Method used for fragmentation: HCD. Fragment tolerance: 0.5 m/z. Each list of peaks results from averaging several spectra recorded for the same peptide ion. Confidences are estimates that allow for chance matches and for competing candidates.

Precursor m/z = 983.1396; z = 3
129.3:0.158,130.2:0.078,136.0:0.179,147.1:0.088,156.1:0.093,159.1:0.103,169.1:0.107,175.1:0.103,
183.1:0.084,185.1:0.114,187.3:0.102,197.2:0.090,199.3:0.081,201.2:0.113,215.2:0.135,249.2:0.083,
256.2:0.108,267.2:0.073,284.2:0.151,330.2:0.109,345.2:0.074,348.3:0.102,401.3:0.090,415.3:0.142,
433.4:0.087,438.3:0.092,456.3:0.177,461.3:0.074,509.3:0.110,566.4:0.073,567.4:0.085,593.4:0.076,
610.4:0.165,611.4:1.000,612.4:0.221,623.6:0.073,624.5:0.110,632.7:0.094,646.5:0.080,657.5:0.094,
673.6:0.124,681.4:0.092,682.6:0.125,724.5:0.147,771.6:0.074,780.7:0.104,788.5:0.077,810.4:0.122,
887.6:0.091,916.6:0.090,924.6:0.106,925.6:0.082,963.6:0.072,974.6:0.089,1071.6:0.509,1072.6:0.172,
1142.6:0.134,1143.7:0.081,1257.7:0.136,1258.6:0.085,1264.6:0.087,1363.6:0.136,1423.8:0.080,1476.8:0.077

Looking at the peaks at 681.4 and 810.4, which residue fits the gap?
Peak-to-peak difference 129.0; matches glutamate (E), residue mass 129.0.

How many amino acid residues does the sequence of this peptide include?
Residues: 27.

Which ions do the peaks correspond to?
- 156.1: y1
- 284.2: y2
- 415.3: y3
- 611.4: y5
- 724.5: y6
- 887.6: y7
- 974.6: y8
- 1071.6: y9
- 1142.6: y10
- 1257.7: y11
- 438.3: b4
- 509.3: b5
- 610.4: b6
- 681.4: b7
- 810.4: b8
- 924.6: b9
- 1264.6: b12
- 1363.6: b13
- 682.6: b13(2+)
- 1476.8: b14
- 267.2: y2-17
- 963.6: b10-18
- 673.6: b13-18(2+)
- 780.7: b15-18(2+)
- 159.1: imm(W)
- 612.4: y5 isotope
- 1072.6: y9 isotope
- 1143.7: y10 isotope
- 1258.6: y11 isotope

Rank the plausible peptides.
GHENATAENGPWVITLDAPSYIPVMQH
Confidence: secure

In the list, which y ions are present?
y1, y2, y3, y5, y6, y7, y8, y9, y10 and y11.

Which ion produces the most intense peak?
The ion observed at m/z 611.4 is y5. It represents the last 5 residues (PVMQH), charge 1+.

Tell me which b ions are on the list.
b4, b5, b6, b7, b8, b9, b12, b13 and b14.